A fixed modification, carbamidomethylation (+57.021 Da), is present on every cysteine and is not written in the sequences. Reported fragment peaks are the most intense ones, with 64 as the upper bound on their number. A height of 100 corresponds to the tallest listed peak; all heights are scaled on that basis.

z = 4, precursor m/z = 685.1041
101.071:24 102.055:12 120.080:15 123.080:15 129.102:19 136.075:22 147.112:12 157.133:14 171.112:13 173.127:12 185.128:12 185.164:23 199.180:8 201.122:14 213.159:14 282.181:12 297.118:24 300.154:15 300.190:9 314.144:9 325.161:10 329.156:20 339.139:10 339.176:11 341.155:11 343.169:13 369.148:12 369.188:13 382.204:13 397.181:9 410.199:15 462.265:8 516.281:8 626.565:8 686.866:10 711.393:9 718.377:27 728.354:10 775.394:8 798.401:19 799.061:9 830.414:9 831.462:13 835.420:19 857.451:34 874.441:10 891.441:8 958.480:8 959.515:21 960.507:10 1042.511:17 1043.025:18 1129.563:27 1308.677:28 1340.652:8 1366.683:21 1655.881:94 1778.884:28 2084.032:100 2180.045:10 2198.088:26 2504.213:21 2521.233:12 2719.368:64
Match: QGQIINPSEDPHLPQEEVLKFYR, very likely
PTMs: none
Molecular formula: C123H189N33O38
Theoretical neutral mass: 2736.3871 Da
Error: +0.1 ppm
Protein: 2-oxoisovalerate dehydrogenase subunit alpha, mitochondrial (Bckdha, P50136)
Protein positions: 82-104
Organism: Mus musculus
Measured neutral mass: 2736.387 Da
Residues the ladder does not order: Q1-Q3, P7-D10, P11-H12, P14-R23
Identified fragments:
101.07 → a1
102.06 → E immonium
120.08 → F immonium
136.08 → Y immonium
297.12 → b3-17
314.14 → b3
410.20 → b4-17
711.39 → y11^2
1042.51 → y17^2
1308.68 → y10
1655.88 → y13
2084.03 → y17
2180.05 → y18-18
2198.09 → y18

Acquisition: Organisms in this study: Homo sapiens and Mus musculus. Sample details: method: HCD, Orbitrap MS/MS peak list (MaxQuant). For digestion, trypsin was used. Note that fragments of known charge are reported as if singly charged.